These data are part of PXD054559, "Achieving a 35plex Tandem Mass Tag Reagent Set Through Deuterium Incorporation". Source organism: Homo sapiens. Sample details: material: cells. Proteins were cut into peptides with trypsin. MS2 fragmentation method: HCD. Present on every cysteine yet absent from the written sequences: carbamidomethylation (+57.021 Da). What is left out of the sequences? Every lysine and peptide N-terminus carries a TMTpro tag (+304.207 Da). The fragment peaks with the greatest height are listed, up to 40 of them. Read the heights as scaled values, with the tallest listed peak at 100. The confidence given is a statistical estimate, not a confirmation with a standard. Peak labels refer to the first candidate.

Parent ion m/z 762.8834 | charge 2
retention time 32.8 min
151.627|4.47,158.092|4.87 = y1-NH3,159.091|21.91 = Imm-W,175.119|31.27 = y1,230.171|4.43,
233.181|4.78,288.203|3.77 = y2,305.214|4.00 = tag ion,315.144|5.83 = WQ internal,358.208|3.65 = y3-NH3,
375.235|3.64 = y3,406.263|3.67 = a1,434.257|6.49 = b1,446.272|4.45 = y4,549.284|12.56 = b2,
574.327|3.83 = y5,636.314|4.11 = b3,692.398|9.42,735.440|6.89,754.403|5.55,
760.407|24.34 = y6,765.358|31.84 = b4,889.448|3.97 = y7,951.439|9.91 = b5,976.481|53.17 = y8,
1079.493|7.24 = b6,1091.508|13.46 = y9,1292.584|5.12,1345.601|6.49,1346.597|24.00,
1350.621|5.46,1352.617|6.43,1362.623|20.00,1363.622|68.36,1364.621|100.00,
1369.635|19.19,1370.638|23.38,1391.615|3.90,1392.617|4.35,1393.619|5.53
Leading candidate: EDSEWQASLR
Certainty: confident
Not ruled out: none
Modifications: only the fixed ones
Calculated monoisotopic mass: 1523.7541 Da
Mass error: -1.2 ppm
Matched intensity: 44%
Bond coverage: 9 of 9
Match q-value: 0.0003
Protein: SH2 domain-containing protein 4A (SH2D4A, Q9H788)
Residues: 228-237
Organism: Homo sapiens
Observed mass: 1523.752 Da
Order taken from the database: none